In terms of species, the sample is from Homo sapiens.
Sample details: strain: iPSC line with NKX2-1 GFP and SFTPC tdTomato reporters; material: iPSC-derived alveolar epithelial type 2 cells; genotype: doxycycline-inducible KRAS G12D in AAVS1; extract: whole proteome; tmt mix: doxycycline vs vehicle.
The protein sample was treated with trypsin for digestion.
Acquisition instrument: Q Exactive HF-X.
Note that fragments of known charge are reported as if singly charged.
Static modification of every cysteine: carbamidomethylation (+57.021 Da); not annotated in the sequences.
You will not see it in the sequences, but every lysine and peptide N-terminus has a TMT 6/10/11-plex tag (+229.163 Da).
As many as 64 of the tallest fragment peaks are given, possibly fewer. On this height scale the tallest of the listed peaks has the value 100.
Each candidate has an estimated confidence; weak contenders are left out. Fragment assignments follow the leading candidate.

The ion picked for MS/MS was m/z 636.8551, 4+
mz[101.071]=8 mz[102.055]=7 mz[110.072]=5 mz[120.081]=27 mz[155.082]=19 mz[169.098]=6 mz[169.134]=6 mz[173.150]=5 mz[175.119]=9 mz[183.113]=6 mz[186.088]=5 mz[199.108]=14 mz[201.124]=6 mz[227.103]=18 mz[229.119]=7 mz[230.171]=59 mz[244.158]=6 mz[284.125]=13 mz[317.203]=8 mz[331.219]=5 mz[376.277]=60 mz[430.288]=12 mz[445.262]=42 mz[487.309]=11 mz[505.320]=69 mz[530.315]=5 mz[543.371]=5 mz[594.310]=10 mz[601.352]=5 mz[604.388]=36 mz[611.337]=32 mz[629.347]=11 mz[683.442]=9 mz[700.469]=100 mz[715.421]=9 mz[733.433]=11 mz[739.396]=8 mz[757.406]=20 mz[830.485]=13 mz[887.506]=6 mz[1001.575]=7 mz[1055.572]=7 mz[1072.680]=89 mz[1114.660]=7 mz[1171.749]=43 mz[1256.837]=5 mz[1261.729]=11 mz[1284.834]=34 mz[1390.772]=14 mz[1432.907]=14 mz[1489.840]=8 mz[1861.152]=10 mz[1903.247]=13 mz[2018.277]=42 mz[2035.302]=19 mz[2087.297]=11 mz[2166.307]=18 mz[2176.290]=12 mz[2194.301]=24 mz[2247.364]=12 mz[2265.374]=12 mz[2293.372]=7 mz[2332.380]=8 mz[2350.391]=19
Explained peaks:
y1 +R: 175.119
y4 +PAK: 700.469
y6 +WD: 1001.575
y7 +L: 1114.660
y8 +F: 1261.729
y9 +E: 1390.772
y10 +V: 1489.840
b1 +T: 331.219
b2 +N: 445.262
b4 +PS: 629.347
b5 +Q: 757.406
b8 +LNA: 1055.572
y4-NH3: 683.442
b4-H2O: 611.337
b5-H2O: 739.396
a4: 601.352
DPA internal: 284.125
Imm-Q: 101.071
Imm-E: 102.055
Imm-F: 120.081
tag ion: 230.171
Possible peptides:
- TNPSQLNAVEFLWDPAKR, probability 0.99
Formula: C110[13C]8H184N28[15N]2O32
Explained intensity: 35%
Protein match: Upstream-binding protein 1 (UBP1, Q9NZI7)
Species: Homo sapiens